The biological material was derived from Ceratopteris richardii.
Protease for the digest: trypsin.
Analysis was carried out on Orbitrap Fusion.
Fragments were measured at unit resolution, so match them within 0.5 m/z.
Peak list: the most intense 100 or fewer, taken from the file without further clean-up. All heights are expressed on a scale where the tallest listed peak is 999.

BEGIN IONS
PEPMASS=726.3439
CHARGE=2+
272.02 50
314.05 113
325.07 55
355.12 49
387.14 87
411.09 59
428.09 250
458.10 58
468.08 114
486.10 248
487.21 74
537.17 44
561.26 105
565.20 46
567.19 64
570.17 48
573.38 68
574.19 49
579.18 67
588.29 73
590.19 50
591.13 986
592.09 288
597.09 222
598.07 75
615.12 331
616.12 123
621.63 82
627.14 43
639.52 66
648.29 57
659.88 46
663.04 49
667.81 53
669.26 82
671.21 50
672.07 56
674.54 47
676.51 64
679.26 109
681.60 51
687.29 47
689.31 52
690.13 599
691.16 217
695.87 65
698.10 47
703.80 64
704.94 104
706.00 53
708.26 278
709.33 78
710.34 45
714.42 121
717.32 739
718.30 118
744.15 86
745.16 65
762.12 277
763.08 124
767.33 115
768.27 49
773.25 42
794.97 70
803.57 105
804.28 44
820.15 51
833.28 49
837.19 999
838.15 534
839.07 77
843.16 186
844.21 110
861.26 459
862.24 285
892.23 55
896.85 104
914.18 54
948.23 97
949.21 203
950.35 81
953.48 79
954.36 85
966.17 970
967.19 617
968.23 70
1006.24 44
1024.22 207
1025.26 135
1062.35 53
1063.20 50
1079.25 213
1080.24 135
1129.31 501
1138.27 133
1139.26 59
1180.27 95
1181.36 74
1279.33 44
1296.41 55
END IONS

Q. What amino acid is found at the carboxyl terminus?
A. Histidine, written H.

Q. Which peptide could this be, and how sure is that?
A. VGDTLEFVYNSAH, probability 99%

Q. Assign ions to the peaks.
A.
y3 314.05
y4 428.09
y5 591.13
y6 690.13
y7 837.19
y8 966.17
y9 1079.25
y10 1180.27
b3 272.02
b5 486.10
b6 615.12
b7 762.12
b8 861.26
b9 1024.22
b10 1138.27
b12 1296.41
y6-H2O 672.07
y7-NH3 820.15
y8-H2O 948.23
y8-NH3 949.21
y9-NH3 1062.35
b4-H2O 355.12
b5-H2O 468.08
b6-H2O 597.09
b7-H2O 744.15
b8-H2O 843.16
b9-H2O 1006.24
b12-NH3 1279.33
a5 458.10
a8 833.28
precursor-H2O++ 717.32
b5 isotope 487.21
y5 isotope 592.09
b6-H2O isotope 598.07
b6 isotope 616.12
y6 isotope 691.16
b7 isotope 763.08
y7 isotope 838.15
b8-H2O isotope 844.21
b8 isotope 862.24
y8-NH3 isotope 950.35
y8 isotope 967.19
b9 isotope 1025.26
y9 isotope 1080.24
b10 isotope 1139.26
y10 isotope 1181.36